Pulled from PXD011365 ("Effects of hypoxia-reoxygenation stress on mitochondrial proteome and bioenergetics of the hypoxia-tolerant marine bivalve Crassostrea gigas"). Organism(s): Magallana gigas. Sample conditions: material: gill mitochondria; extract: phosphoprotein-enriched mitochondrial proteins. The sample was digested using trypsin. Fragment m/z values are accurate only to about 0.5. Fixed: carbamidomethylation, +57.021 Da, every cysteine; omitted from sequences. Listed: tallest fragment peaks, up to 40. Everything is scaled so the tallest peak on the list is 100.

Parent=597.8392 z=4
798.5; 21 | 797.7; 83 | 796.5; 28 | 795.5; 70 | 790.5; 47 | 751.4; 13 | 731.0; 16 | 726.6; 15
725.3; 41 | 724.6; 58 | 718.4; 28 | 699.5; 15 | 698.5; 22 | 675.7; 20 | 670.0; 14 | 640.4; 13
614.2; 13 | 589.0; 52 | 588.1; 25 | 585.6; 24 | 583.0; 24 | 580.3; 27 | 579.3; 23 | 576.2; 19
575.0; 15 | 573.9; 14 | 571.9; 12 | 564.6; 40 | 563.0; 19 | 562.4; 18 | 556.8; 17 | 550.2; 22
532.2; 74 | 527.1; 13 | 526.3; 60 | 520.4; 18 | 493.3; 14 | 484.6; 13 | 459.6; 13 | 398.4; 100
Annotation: 698.5 (y6) | 795.5 (y7 +P) | 398.4 (y7²⁺) | 640.4 (b12²⁺) | 797.7 (b15²⁺ +NAE) | 532.2 (b15³⁺) | 564.6 (b16³⁺ +P) | 796.5 (y7 13C)
Peptide call: HVALKPSSSKPFNAEPPLSLLR
Posterior probability: 90%
PTMs: none
Elemental formula: C109H178N30O30
Theoretical neutral mass: 2387.3325 Da
Bond coverage: 3 of 21